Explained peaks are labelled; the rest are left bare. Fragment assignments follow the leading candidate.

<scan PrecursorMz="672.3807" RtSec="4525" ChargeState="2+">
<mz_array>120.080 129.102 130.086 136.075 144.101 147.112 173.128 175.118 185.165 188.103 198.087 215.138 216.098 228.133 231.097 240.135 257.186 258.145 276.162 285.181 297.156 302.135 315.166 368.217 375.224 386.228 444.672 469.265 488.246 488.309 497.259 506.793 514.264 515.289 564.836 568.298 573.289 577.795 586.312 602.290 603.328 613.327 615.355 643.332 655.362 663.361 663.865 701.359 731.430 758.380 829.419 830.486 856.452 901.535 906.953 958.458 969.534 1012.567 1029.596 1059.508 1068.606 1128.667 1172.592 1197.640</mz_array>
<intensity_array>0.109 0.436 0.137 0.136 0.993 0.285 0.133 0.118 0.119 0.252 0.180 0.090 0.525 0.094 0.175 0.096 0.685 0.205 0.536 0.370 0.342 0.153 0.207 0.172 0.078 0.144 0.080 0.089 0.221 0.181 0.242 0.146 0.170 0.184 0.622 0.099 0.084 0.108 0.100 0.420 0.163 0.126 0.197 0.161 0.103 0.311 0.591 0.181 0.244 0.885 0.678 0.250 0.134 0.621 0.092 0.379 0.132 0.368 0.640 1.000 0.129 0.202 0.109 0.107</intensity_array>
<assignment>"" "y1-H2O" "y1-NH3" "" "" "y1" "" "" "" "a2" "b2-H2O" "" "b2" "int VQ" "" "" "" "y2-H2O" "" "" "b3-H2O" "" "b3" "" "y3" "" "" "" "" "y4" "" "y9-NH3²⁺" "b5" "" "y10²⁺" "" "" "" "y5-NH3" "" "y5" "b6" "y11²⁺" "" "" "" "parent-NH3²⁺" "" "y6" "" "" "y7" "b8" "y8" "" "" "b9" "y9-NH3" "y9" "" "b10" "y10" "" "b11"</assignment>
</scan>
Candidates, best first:
  NTVQAVKDLVEK - high, 99%
Modified residues: none
Elemental formula: C58H102N16O20
Calculated mass: 1342.7456 Da
Precursor mass error: +0.9 ppm
Protein match: Glycerol kinase (WMQ36_02000, A0ABV1D1S6)
Neutral mass: 1342.747 Da
Order not shown by the fragments: none

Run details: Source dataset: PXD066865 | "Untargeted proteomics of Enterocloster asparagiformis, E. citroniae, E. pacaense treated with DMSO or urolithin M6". Experimental condition: material: cell lysate; treatment: vehicle (DMSO); time: 4 h. The digestion used trypsin. These spectra were measured on Orbitrap Fusion.